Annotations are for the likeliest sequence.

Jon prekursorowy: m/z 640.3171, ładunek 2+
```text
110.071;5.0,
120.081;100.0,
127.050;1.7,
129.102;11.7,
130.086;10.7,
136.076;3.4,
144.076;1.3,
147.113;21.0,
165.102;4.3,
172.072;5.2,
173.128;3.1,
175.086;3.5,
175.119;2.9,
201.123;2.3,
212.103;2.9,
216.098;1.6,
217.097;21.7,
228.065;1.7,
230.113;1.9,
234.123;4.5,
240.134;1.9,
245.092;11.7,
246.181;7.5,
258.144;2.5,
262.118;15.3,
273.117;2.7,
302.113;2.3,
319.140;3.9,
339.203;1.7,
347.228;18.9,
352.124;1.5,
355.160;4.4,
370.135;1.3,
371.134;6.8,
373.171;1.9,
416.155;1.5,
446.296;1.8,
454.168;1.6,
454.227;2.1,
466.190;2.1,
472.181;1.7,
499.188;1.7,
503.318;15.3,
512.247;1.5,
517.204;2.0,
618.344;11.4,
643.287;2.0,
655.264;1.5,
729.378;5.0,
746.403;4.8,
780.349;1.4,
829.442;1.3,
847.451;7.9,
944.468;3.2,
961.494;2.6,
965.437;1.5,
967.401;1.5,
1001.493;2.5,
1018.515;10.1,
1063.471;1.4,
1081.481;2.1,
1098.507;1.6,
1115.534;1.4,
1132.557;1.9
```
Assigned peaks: 120.081 imm(F), 129.102 y1-H2O, 130.086 y1-NH3, 144.076 int. NG-CO, 147.113 y1, 172.072 int. NG, 173.128 int. VT-CO, 201.123 int. VT, 212.103 int. TQ-H2O, 216.098 int. NT, 230.113 int. TQ, 234.123 a2, 240.134 int. GVT-H2O, 245.092 b2-NH3, 246.181 y2, 258.144 int. GVT, 262.118 b2, 273.117 int. GNT, 302.113 b3-NH3, 319.140 b3, 347.228 y3, 373.171 int. DGVT, 416.155 b4-NH3, 446.296 y4, 503.318 y5, 517.204 b5-NH3, 618.344 y6, 729.378 y7-NH3, 746.403 y7, 829.442 y8-H2O, 847.451 y8, 944.468 y9-NH3, 961.494 y9, 1001.493 y10-NH3, 1018.515 y10, 1115.534 y11-NH3, 1132.557 y11
Assignment: FNGNTQDGVTVK (confidence 99%)
PTMs: none | Formula: C54H86N16O20 | Mass error: -0.6 ppm | Matched intensity: 79% | Neutral mass: 1278.620 Da | Residues the ladder does not order: none

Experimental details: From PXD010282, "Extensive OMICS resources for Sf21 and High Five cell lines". The study's record names Spodoptera frugiperda and Trichoplusia ni. Conditions of this sample: strain: Sf21; material: cells; extract: tryptic peptides, high pH reversed-phase prefractionated; method: MaxQuant Andromeda peak list, HCD FTMS. The protease used was trypsin. Multiply charged fragments may be listed at their singly charged m/z, since the data were charge-deconvoluted.